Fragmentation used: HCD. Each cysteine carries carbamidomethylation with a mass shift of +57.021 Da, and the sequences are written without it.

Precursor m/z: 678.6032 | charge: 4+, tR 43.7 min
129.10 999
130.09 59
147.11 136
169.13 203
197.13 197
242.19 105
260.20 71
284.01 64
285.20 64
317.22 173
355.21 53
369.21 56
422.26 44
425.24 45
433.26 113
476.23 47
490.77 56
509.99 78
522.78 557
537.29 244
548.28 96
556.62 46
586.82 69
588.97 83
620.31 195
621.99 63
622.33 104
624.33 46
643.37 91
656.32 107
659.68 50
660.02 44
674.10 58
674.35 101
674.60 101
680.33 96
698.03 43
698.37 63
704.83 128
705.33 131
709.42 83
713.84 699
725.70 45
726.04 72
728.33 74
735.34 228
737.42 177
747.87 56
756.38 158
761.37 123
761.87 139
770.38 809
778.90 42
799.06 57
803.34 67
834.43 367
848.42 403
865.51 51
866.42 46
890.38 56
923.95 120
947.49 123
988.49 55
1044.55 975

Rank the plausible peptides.
RKHDSIKDDSEDLKPVIDGMDGIK (0.99)

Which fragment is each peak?
y1 = 147.11, y2 = 260.20, y3 = 317.22, y6 = 620.31, y7 = 735.34, y8 = 848.42, y9 = 947.49, y10 = 1044.55, y10 2+ = 522.78, y11 2+ = 586.82, y12 2+ = 643.37, y17 2+ = 923.95, y20 3+ = 725.70, b2 = 285.20, b3 = 422.26, b4 = 537.29, b5 = 624.33, b6 = 737.42, b6 2+ = 369.21, b7 = 865.51, b7 2+ = 433.26, b8 2+ = 490.77, b9 2+ = 548.28, b11 2+ = 656.32, b12 2+ = 713.84, b12 3+ = 476.23, b13 2+ = 770.38, b14 2+ = 834.43, b14 3+ = 556.62, b15 3+ = 588.97, b16 3+ = 621.99, b18 3+ = 698.03, b21 3+ = 799.06, y1-H2O = 129.10, y1-NH3 = 130.09, y2-H2O = 242.19, b12-H2O 2+ = 704.83, b13-H2O 2+ = 761.37, a6 = 709.42, precursor-H2O 4+ = 674.10, precursor-NH3 4+ = 674.35, internal-PV-CO = 169.13, internal-PV = 197.13, internal-PVID = 425.24, b16 3+ 13C = 622.33, precursor-NH3 4+ 13C = 674.60, b18 3+ 13C = 698.37, b12-H2O 2+ 13C = 705.33, y20 3+ 13C = 726.04, b13-H2O 2+ 13C = 761.87

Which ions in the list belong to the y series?
y1, y2, y3, y6, y7, y8, y9, y10, y11, y12, y17 and y20.

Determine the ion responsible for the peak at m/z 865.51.
m/z 865.51 is due to b7, that is, the first 7 residues (RKHDSIK), charge 1+.

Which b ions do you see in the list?
b2, b3, b4, b5, b6, b7, b8, b9, b11, b12, b13, b14, b15, b16, b18 and b21.